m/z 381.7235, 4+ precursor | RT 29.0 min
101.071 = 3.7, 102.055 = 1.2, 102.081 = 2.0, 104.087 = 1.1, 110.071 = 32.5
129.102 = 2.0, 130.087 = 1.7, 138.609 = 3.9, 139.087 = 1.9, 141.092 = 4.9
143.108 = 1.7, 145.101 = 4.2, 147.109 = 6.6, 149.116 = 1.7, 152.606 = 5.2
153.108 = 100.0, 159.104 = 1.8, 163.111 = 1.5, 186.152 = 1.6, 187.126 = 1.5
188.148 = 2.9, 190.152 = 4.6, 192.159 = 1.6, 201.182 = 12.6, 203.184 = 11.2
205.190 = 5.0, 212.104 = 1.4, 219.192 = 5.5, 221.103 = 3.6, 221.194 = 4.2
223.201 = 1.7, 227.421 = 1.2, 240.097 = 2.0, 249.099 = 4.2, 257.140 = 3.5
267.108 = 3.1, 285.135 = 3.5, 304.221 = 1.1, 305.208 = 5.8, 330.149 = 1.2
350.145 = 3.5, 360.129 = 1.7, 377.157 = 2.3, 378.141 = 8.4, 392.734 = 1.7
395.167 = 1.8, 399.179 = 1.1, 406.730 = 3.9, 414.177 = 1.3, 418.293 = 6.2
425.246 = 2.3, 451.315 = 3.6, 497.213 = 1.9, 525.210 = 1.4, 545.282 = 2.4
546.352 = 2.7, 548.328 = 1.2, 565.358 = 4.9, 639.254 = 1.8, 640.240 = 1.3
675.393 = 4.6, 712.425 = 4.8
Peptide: [iTRAQ8plex]-IQEHFNK[iTRAQ8plex]
ID confidence: 99%
Error: -4.5 ppm | Share of listed intensity explained: 26% | Bonds covered: 6 of 6 | Order not shown by the fragments: none
Peak assignments: y1 (451.315) | y2 (565.358) | y3 (712.425) | y4++ (425.246) | b1 (418.293) | b2 (546.352) | b3 (675.393) | b4++ (406.730) | y2-NH3 (548.328) | y6-NH3++ (545.282) | internal-QEH-H2O (377.157) | internal-QEH (395.167) | internal-EHF (414.177) | imm Q (101.071) | imm E (102.055) | imm H (110.071) | cleaved tag (305.208)

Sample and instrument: Sample origin: Capra hircus. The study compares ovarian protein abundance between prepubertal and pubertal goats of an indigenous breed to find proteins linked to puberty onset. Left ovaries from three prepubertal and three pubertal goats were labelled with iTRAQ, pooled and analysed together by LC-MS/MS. Experimental condition: strain: Anhui white goat; material: ovary; itraq mix: prepubertal and pubertal ovaries. The peptides come from proteins digested with trypsin. Measurements were performed with Q Exactive HF as the instrument.